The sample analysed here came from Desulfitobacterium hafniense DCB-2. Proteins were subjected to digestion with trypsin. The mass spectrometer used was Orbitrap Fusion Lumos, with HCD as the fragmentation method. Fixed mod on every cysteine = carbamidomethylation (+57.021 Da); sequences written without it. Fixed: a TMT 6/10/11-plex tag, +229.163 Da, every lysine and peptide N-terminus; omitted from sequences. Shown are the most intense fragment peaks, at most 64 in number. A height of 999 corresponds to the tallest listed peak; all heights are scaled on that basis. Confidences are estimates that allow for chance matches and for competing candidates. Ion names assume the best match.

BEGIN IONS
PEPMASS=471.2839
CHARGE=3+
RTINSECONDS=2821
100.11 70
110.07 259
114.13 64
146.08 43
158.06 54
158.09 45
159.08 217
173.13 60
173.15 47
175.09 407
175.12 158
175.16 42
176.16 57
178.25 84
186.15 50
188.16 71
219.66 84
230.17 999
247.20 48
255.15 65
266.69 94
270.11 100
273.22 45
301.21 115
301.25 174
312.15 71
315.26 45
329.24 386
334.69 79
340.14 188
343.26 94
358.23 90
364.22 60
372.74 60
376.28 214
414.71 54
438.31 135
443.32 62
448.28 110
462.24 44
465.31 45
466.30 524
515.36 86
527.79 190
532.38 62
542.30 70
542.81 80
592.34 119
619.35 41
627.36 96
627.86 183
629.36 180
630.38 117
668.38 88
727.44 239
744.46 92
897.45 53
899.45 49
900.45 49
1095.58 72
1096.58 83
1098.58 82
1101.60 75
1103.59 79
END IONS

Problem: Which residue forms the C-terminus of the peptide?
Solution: K = lysine.

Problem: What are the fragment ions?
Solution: 376.28 [y1] | 532.38 [y2] | 266.69 [y2^2] | 744.46 [y4] | 372.74 [y4^2] | 542.30 [y6^2] | 329.24 [b1] | 466.30 [b2] | 668.38 [b3] | 334.69 [b3^2] | 515.36 [y2-NH3] | 630.38 [y3-NH3] | 727.44 [y4-NH3] | 364.22 [y4-NH3^2] | 301.25 [a1] | 438.31 [a2] | 110.07 [Imm-H] | 230.17 [cleaved tag] | 542.81 [y6^2 iso1]

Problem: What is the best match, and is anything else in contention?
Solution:
1. VHW(ox)PDRK, fairly confident, 90%

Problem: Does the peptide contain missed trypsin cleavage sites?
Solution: 1, located after R6.

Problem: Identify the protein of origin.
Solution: Protein translocase subunit SecE (secE, B8G1U8), residues 30 to 36.

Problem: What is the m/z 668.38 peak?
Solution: What appears at m/z 668.38 is b3, namely the first 3 residues (VHW), charge 1+.

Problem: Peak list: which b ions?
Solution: b1, b2 and b3.